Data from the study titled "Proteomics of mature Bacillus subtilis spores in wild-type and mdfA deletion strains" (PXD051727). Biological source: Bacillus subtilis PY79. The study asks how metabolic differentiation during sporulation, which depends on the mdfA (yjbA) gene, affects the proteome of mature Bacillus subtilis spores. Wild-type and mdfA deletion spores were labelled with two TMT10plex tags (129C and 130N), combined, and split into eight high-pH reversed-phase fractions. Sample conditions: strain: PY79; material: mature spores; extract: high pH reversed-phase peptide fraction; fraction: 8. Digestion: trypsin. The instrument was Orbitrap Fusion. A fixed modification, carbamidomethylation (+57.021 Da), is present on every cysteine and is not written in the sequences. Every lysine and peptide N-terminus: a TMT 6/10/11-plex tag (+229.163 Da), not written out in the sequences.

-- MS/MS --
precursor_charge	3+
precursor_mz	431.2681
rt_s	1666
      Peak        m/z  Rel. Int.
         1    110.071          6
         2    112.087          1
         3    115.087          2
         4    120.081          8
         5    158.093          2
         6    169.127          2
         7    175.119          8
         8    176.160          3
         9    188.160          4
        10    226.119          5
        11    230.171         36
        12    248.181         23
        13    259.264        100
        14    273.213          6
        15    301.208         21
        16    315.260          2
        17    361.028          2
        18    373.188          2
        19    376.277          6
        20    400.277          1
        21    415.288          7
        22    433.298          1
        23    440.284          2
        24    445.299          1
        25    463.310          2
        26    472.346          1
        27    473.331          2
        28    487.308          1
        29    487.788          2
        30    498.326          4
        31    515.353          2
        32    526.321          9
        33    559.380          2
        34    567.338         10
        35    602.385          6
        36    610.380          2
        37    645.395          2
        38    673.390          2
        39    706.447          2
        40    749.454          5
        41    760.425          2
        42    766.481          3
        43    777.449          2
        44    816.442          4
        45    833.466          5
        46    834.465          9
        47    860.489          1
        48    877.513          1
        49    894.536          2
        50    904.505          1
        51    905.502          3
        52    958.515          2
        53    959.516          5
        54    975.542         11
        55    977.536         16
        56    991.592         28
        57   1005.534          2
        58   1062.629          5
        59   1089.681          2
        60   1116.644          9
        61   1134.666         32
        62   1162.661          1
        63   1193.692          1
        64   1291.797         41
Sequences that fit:
1) APQFSKR [99%]
Molecular formula: C53[13C]8H100N14[15N]2O14
Error: +0.8 ppm
Explained intensity: 39%
Cleavages seen: 6 of 6
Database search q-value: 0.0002
What each peak is: 1291.797 [prec]; 230.171 [whole tag]; 991.592 [y6]; 301.208 [b1]; 526.321 [b3]; 175.119 [y1]; 120.081 [F immonium]; 273.213 [a1]; 602.385 [y3-NH3]; 749.454 [y4-NH3]; 498.326 [a3]; 766.481 [y4]; 673.390 [b4]; 515.353 [y2-NH3]; 487.788 [y6-NH3²⁺]; 894.536 [y5]; 373.188 [int. PQF]; 645.395 [a4]; 158.093 [y1-NH3]; 760.425 [b5]; 112.087 [R-NH3 immonium]; 877.513 [y5-NH3]